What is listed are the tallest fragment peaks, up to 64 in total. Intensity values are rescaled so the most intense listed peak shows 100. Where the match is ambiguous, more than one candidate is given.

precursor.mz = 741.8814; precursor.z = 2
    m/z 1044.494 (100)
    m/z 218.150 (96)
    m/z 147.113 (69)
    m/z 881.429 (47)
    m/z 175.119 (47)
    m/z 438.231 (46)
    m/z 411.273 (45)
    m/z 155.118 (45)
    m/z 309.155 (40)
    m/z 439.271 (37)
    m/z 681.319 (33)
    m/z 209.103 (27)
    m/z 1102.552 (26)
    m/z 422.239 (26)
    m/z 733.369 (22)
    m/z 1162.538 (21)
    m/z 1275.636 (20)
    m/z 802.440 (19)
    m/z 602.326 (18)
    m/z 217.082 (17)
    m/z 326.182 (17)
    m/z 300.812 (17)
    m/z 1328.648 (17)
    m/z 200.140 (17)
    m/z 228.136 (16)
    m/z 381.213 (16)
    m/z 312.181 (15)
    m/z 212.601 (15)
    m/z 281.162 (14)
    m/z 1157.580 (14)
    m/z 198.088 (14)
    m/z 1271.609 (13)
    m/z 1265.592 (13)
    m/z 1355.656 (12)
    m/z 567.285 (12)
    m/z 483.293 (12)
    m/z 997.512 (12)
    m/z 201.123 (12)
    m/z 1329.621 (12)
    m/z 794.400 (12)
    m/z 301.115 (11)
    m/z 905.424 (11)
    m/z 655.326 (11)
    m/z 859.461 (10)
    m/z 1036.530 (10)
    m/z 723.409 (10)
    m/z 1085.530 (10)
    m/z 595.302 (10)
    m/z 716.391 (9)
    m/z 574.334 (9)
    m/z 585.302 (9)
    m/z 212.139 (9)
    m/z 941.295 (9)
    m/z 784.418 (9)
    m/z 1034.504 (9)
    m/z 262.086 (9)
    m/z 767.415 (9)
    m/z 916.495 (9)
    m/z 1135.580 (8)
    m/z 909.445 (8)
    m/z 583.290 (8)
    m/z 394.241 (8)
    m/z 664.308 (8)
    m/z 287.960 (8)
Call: (+26)-KGNIYSINEGYAK 90%
Mods: an acetaldehyde adduct on the N-terminus; Calculated mass: 1481.7514 Da; Error: -2.2 ppm; Explained intensity: 68%; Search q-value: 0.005; Protein: Fructose-1,6-bisphosphatase 1 (Fbp1, P19112); Position in protein: 206-218; Order not shown by the fragments: none
Annotation: 147.113 is y1, 155.118 is b1, 200.140 is y2-H2O, 201.123 is y2-NH3, 212.139 is b2, 218.150 is y2, 228.136 is internal NI, 301.115 is internal NEG, 309.155 is b3-NH3, 326.182 is b3, 381.213 is y3, 411.273 is a4, 422.239 is b4-NH3, 438.231 is y4, 439.271 is b4, 567.285 is y5, 574.334 is a5, 585.302 is b5-NH3, 602.326 is b5, 681.319 is y6, 733.369 is parent-NH3 2+, 794.400 is y7, 802.440 is b7, 881.429 is y8, 916.495 is b8, 1044.494 is y9, 1085.530 is b10-NH3, 1102.552 is b10, 1157.580 is y10, 1265.592 is b11, 1271.609 is y11, 1328.648 is y12

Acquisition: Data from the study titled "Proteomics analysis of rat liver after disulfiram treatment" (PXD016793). The sample was prepared from Rattus norvegicus. Experimental condition: strain: Sprague-Dawley; material: liver; treatment: disulfiram; dose: 100 mg/kg body weight; medium: standard diet; time: 12 weeks. Digested with trypsin. The spectra come from Q Exactive, and fragmentation was by HCD.